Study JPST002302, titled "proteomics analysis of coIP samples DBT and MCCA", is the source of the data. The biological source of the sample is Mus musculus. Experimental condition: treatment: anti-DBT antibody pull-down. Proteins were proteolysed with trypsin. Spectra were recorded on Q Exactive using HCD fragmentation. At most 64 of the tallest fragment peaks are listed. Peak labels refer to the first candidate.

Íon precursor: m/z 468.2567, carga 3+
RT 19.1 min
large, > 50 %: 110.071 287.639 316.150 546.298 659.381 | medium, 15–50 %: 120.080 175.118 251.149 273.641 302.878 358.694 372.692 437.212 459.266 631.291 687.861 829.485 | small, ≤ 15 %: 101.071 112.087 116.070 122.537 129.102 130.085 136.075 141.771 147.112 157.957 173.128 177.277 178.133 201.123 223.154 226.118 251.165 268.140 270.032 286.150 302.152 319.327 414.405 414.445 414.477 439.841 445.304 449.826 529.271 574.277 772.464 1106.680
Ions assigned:
- y1 +R, 175.12
- y4 +GVQ, 459.27
- y5 +S, 546.30
- y6 +L, 659.38
- y7 +L, 772.46
- y8 +G, 829.49
- b2 +HL, 251.15
- b4 +AD, 437.21
- b5 +H, 574.28
- b5++, 287.64
- b6 +G, 631.29
- b6++, 316.15
- b7++ +L, 372.69
- y2-NH3, 286.15
- y5-NH3, 529.27
- a2, 223.15
- int. LS-CO, 173.13
- int. LS, 201.12
- immonium Q, 101.07
- immonium H, 110.07
- immonium R-NH3, 112.09
Candidates:
  HLADHGLLSGVQR | 0.99
Modified residues: none
Elemental formula: C60H99N21O18
Mass error: +0.4 ppm
Cleavages seen: 8 of 12
Protein match: Small ribosomal subunit protein uS14m (Mrps14, Q9CR88)
Protein positions: 113-125
Protein's organism: Mus musculus